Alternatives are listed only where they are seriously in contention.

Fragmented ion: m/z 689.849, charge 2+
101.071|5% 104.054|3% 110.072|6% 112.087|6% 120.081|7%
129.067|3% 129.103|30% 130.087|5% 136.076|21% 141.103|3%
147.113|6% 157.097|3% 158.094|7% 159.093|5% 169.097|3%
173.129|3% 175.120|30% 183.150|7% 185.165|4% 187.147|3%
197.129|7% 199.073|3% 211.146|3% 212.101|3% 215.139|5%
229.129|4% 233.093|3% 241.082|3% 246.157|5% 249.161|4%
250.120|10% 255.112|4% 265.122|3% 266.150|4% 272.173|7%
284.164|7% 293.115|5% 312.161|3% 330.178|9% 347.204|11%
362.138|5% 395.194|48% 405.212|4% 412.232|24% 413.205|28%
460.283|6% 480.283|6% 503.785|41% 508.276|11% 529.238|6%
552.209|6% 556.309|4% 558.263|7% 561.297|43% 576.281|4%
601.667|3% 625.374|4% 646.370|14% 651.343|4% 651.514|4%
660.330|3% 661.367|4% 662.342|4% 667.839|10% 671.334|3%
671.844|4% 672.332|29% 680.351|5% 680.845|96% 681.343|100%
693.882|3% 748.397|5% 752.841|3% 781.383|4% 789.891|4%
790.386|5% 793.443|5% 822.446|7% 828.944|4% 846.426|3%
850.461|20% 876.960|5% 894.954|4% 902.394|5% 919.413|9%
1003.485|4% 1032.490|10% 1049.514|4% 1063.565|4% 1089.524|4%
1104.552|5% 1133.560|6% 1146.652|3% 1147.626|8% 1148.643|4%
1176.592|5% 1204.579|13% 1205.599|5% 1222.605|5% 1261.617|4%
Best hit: QEDRGFWITAR
Match probability: 0.99
Other contenders: -
Modified residues: none
Molecular formula: C61H91N19O18
Theoretical neutral mass: 1377.6789 Da
Cleavages seen: 9 of 10
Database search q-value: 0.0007
Precursor neutral mass: 1377.683 Da
Peptide ends: one end was not made by the enzyme
Order taken from the database: Q1-E2
Interpreted peaks: 681.343 prec-NH3²⁺; 680.845 prec-H2O²⁺; 561.297 y9²⁺; 503.785 y8²⁺; 175.120 y1; 850.461 y7; 646.370 y5; 1204.579 b10; 347.204 y3; 1032.490 b8; 919.413 b7; 330.178 y3-NH3; 158.094 y1-NH3; 558.263 b9-H2O²⁺; 120.081 imm(F); 197.129 IT-H2O internal; 112.087 imm(R-NH3); 529.238 b4; 460.283 y4; 1104.552 y9-NH3; 1176.592 a10; 159.093 imm(W); 215.139 IT internal; 902.394 b7-NH3; 246.157 y2; 793.443 y6; 101.071 a1; 229.129 y2-NH3; 241.082 b2-NH3; 187.147 IT-CO internal

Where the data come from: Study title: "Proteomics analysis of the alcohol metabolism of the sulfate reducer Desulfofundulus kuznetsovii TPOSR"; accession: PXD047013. The sample was sourced from Desulfofundulus sp. TPOSR. Experimental condition: strain: TPOSR (DSM 110707); genome: GCF_011393055.1; material: cells; treatment: lactate (20 mM) as electron donor; time: mid-exponential phase. The sample was digested using trypsin. Peptides were fragmented with HCD and the spectra were recorded on Orbitrap Exploris 480.